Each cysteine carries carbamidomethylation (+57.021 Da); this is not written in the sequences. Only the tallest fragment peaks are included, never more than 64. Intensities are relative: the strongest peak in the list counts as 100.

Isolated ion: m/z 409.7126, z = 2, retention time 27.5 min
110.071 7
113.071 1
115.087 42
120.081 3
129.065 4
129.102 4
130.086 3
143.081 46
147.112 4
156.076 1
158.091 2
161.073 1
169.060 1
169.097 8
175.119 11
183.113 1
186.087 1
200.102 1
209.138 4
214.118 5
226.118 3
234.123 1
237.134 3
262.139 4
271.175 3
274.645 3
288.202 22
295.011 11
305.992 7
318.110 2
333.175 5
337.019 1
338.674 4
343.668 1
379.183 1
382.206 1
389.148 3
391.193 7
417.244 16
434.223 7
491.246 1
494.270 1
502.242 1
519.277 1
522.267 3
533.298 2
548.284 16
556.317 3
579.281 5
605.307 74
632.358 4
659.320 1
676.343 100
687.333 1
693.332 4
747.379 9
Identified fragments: 175.12 y1+, 288.20 y2+, 417.24 y3+, 548.28 y4+, 274.65 y4++, 605.31 y5+, 676.34 y6+, 338.67 y6++, 747.38 y7+, 143.08 b2+, 214.12 b3+, 158.09 y1-NH3+, 271.18 y2-NH3+, 659.32 y6-NH3+, 115.09 a2+, 129.07 int AG, 200.10 int AAG, 318.11 int GME, 389.15 int AGME
Candidate peptides:
1. AAAGMELR | 99%
Mods: none
Monoisotopic mass: 817.4116 Da
Error: -1.2 ppm
Share of listed intensity explained: 75%
Cleavages seen: 7 of 7
From protein: Endonuclease/exonuclease/phosphatase family domain-containing protein 1 (EEPD1, Q7L9B9)
Location: 358-365
Protein's organism: Homo sapiens
Residues whose order the peaks leave open: none

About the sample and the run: This sample is of Homo sapiens origin. Peptide fragmentation: HCD.